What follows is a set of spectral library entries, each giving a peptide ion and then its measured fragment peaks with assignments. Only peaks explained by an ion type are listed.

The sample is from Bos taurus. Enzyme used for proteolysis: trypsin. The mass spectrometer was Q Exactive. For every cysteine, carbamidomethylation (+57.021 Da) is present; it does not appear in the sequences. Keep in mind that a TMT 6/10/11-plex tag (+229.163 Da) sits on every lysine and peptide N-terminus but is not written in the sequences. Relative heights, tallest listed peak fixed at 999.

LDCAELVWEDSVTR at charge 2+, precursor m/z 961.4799
	112.087 / 39 = imm. R-NH3
	158.092 / 53 = y(1)-NH3
	159.092 / 154 = imm. W
	175.119 / 225 = y(1)
	230.170 / 999 = intact tag
	259.140 / 61 = y(2)-NH3
	315.260 / 55 = a(1)
	343.254 / 93 = b(1)
	430.285 / 38 = a(2)
	458.281 / 146 = b(2)
	462.267 / 242 = y(4)
	577.294 / 50 = y(5)
	618.312 / 33 = b(3)
	689.342 / 35 = b(4)
	818.387 / 114 = b(5)
	892.408 / 44 = y(7)
	931.475 / 103 = b(6)
	952.473 / 34 = precursor-H2O 2+
	1030.545 / 109 = b(7)
	1104.565 / 33 = y(9)
	1464.684 / 54 = y(12)
Match confidence: 99%

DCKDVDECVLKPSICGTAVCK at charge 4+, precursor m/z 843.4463
	133.043 / 51 = imm. C(cam)
	230.171 / 999 = intact tag
	345.198 / 78 = b(1)
	376.276 / 305 = y(1)
	489.262 / 202 = b(4) 2+
	536.308 / 185 = y(2)
	596.309 / 260 = b(6) 2+
	635.379 / 88 = y(3)
	660.833 / 50 = b(7) 2+
	684.036 / 133 = b(11) 3+
	740.847 / 128 = b(8) 2+
	745.395 / 58 = b(13) 3+
	790.378 / 62 = b(9) 2+
	838.399 / 54 = b(10)-NH3 2+
	838.948 / 52 = precursor-H2O 4+
	839.195 / 51 = precursor-NH3 4+
	839.445 / 60 = precursor-NH3 4+ iso1
	864.489 / 58 = y(6)
	977.505 / 64 = b(4)
	1024.514 / 119 = y(7)
	1025.542 / 99 = b(11) 2+
	1090.591 / 51 = y(15) 2+
	1321.685 / 173 = y(10)
Match confidence: 99%

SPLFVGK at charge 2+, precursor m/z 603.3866
	120.081 / 42 = imm. F
	183.149 / 160 = int(PL-CO)
	211.144 / 188 = int(PL)
	219.149 / 21 = int(FV-CO)
	230.170 / 999 = intact tag
	247.144 / 12 = int(FV)
	289.207 / 349 = a(1)
	317.202 / 636 = b(1)
	358.212 / 118 = int(PLF)
	376.275 / 122 = y(1)
	414.255 / 14 = b(2)
	417.250 / 13 = int(LFVG)
	433.297 / 409 = y(2)
	457.278 / 22 = int(PLFV)
	499.344 / 91 = a(3)
	527.339 / 178 = b(3)
	532.365 / 255 = y(3)
	594.380 / 62 = precursor-H2O 2+
	646.411 / 89 = a(4)
	674.407 / 217 = b(4)
	679.434 / 261 = y(4)
	745.479 / 24 = a(5)
	773.474 / 102 = b(5)
	792.520 / 60 = y(5)
	830.492 / 23 = b(6)
	889.570 / 379 = y(6)
Match confidence: 99%